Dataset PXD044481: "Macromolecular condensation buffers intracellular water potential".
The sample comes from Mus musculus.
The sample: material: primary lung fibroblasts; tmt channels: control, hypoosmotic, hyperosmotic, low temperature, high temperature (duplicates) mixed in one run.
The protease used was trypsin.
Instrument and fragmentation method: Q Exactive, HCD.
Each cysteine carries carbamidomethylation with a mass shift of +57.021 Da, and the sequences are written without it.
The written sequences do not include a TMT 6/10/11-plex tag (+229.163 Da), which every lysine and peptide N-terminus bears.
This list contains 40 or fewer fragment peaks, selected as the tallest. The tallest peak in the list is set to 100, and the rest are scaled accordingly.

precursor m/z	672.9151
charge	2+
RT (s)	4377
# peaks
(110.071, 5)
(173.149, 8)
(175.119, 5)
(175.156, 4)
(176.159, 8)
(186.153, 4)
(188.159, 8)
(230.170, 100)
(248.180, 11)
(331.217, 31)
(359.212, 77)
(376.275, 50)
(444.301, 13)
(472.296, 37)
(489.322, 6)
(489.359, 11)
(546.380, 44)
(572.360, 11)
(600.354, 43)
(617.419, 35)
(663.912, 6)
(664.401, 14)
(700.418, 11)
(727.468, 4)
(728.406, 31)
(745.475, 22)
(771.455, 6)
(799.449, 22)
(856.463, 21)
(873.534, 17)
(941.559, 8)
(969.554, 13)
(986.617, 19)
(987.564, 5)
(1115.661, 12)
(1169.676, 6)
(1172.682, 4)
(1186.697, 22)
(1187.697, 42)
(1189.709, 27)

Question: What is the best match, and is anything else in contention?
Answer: ELQQAGLK - 99%

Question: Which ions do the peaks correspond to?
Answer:
m/z 230.170: tag ion
m/z 331.217: a1
m/z 359.212: b1
m/z 376.275: y1
m/z 444.301: a2
m/z 472.296: b2
m/z 489.359: y2
m/z 546.380: y3
m/z 572.360: a3
m/z 600.354: b3
m/z 617.419: y4
m/z 663.912: precursor-H2O++
m/z 664.401: precursor-NH3++
m/z 700.418: a4
m/z 728.406: b4
m/z 745.475: y5
m/z 771.455: a5
m/z 799.449: b5
m/z 856.463: b6
m/z 873.534: y6
m/z 941.559: a7
m/z 969.554: b7
m/z 986.617: y7